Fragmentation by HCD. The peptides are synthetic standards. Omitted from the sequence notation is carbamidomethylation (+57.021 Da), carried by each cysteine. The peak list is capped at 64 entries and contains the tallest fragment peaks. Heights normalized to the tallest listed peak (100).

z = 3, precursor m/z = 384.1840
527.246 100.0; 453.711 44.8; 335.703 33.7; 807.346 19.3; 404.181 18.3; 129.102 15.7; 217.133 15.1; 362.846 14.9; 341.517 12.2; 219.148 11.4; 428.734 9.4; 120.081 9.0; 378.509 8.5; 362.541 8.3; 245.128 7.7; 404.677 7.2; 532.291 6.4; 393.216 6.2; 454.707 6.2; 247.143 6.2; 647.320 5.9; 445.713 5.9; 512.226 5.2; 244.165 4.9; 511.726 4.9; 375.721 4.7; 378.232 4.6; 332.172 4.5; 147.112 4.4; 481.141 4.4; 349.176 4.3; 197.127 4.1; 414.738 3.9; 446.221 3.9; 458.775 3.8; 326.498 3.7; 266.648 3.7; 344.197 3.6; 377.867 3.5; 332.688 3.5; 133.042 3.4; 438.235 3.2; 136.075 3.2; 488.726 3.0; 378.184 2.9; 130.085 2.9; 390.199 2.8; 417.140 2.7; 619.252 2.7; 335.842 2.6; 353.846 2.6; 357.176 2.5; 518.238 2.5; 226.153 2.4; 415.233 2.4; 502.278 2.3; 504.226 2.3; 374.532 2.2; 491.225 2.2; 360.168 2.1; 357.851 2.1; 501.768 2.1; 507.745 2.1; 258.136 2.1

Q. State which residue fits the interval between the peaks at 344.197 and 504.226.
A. With a residue mass of 160.031, cysteine (C) with carbamidomethylation matches the gap of 160.029.

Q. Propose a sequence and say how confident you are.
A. PFVCDKCPK
P(correct): 99%

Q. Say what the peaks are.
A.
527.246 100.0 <y8++>; 453.711 44.8 <y7++>; 335.703 33.7 <?>; 807.346 19.3 <y6>; 404.181 18.3 <y6++>; 129.102 15.7 <y1-H2O>; 217.133 15.1 <a2>; 362.846 14.9 <?>; 341.517 12.2 <?>; 219.148 11.4 <int(FV-CO)>; 428.734 9.4 <?>; 120.081 9.0 <F immonium>; 378.509 8.5 <p-NH3+++>; 362.541 8.3 <?>; 245.128 7.7 <b2>; 404.677 7.2 <?>; 532.291 6.4 <y4>; 393.216 6.2 <?>; 454.707 6.2 <?>; 247.143 6.2 <int(FV)>; 647.320 5.9 <y5>; 445.713 5.9 <?>; 512.226 5.2 <?>; 244.165 4.9 <y2>; 511.726 4.9 <?>; 375.721 4.7 <?>; 378.232 4.6 <?>; 332.172 4.5 <?>; 147.112 4.4 <y1>; 481.141 4.4 <?>; 349.176 4.3 <?>; 197.127 4.1 <?>; 414.738 3.9 <?>; 446.221 3.9 <?>; 458.775 3.8 <?>; 326.498 3.7 <?>; 266.648 3.7 <y4++>; 344.197 3.6 <b3>; 377.867 3.5 <?>; 332.688 3.5 <?>; 133.042 3.4 <C(cam) immonium>; 438.235 3.2 <?>; 136.075 3.2 <?>; 488.726 3.0 <?>; 378.184 2.9 <p-H2O+++>; 130.085 2.9 <y1-NH3>; 390.199 2.8 <?>; 417.140 2.7 <?>; 619.252 2.7 <b5>; 335.842 2.6 <?>; 353.846 2.6 <?>; 357.176 2.5 <?>; 518.238 2.5 <y8-H2O++>; 226.153 2.4 <y2-H2O>; 415.233 2.4 <?>; 502.278 2.3 <?>; 504.226 2.3 <b4>; 374.532 2.2 <?>; 491.225 2.2 <?>; 360.168 2.1 <?>; 357.851 2.1 <?>; 501.768 2.1 <?>; 507.745 2.1 <?>; 258.136 2.1 <y4-NH3++>